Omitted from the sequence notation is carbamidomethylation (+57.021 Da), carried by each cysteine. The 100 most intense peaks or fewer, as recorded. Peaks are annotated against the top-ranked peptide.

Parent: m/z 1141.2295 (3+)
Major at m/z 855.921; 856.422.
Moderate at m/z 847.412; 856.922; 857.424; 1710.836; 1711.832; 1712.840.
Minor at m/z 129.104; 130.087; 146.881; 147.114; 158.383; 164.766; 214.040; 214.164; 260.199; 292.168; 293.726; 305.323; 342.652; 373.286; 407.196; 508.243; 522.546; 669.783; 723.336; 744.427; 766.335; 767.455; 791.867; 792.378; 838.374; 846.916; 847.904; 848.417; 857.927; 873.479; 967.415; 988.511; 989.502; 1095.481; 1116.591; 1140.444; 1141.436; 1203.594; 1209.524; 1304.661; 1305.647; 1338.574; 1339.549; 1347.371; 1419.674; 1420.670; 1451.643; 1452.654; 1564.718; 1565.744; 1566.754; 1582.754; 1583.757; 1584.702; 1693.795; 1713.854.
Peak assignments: 147.114 y1+, 260.199 y2+, 373.286 y3+, 744.427 y6+, 873.479 y7+, 988.511 y8+, 1203.594 y10+, 1304.661 y11+, 1419.674 y12+, 1582.754 y13+, 791.867 y13++, 1710.836 y14+, 855.921 y14++, 129.104 y1-H2O+, 130.087 y1-NH3+, 1564.718 y13-H2O+, 1693.795 y14-NH3+, 846.916 y14-H2O++, 847.412 y14-NH3++, 292.168 internal KY, 407.196 internal KYD, 508.243 internal KYDT, 856.422 y14++ iso1, 856.922 y14++ iso2, 857.424 y14++ iso3, 1420.670 y12+ iso1, 1583.757 y13+ iso1, 1711.832 y14+ iso1, 1712.840 y14+ iso2, 1713.854 y14+ iso3
Peptide matches: {"(-17.03)-QNEELKSRLCTLQKKYDTSQDEQNELLK": "90%"}
Chemical formula: C144H237N41O53S
Theoretical neutral mass: 3420.6831 Da
Precursor mass error: -4.8 ppm
Explained intensity: 90%
Protein's organism: Homo sapiens
Stretches of unproven order: Q1-K14, S19-Q20, Q23-E25

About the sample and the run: Material from Homo sapiens was analysed. Note that fragmentation was by HCD.